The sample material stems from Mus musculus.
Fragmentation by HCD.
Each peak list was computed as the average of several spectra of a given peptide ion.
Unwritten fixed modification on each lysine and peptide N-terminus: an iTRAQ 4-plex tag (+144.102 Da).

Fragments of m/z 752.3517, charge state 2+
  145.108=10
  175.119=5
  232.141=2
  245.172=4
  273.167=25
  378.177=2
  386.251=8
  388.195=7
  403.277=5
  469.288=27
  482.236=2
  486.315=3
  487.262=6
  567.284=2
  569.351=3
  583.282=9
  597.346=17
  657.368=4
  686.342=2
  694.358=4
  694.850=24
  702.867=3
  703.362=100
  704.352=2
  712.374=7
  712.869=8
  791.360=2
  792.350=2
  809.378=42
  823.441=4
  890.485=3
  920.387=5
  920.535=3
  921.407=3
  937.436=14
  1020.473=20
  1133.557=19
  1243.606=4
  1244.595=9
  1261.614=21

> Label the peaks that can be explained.
mz,ion
145.108,cleaved tag
175.119,y1
232.141,y2
245.172,a1
273.167,b1
378.177,y3-NH3
386.251,b2
469.288,b3-H3PO4
482.236,y4
583.282,y5
597.346,b4-H3PO4
703.362,precursor-H3PO4²⁺
791.360,y7-H2O
809.378,y7
823.441,b6-H3PO4
921.407,b6
937.436,y8
1020.473,y9-H3PO4
1133.557,y10-H3PO4

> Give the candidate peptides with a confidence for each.
1) QLT[Phospho]QPETSYGR	very high